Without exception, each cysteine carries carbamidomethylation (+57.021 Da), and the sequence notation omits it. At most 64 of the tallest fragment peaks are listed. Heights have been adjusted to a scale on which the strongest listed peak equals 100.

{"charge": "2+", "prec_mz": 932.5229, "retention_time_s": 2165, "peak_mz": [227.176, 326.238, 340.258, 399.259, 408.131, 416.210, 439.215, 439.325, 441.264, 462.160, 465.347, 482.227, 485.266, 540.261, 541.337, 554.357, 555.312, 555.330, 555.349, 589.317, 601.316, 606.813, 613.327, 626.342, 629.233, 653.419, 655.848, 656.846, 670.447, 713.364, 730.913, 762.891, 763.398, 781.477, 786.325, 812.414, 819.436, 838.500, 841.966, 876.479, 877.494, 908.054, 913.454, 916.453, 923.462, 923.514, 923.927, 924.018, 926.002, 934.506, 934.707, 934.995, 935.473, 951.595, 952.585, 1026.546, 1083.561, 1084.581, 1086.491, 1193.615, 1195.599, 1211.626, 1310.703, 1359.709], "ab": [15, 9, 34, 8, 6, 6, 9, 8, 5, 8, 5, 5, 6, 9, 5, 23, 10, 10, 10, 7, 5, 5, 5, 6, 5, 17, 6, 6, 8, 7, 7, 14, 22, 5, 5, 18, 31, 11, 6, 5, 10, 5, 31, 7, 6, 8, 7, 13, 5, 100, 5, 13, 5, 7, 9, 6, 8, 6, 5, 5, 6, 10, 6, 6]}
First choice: LILVDVQGITGSKTEYK, probability 50%; else LILVDVQGLTGSKTEYK, probability 50%
I/L variants: identical fragment masses.
Precursor neutral mass: 1863.031 Da
Fragment matches (best match): 340.258 [b3] | 819.436 [y15^2+] | 913.454 [y8] | 554.357 [b5] | 763.398 [y14^2+ M+1] | 812.414 [y7] | 653.419 [b6] | 227.176 [b2] | 762.891 [y14^2+] | 924.018 [parent-NH3^2+] | 838.500 [b8] | 1211.626 [y11] | 439.215 [y3] | 540.261 [y4] | 1083.561 [y10] | 439.325 [b4] | 923.514 [parent-H2O^2+] | 713.364 [y13^2+] | 951.595 [b9] | 655.848 [y12^2+] | 1310.703 [y12] | 1026.546 [y9] | 1193.615 [y11-H2O] | 781.477 [b7]

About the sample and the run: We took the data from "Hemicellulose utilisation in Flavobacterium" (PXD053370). The origin of the sample is Flavobacterium sp. F52. Recorded for this sample: material: whole cells; medium: minimal A medium with glucose. The digestion used trypsin. Spectra from Orbitrap Fusion.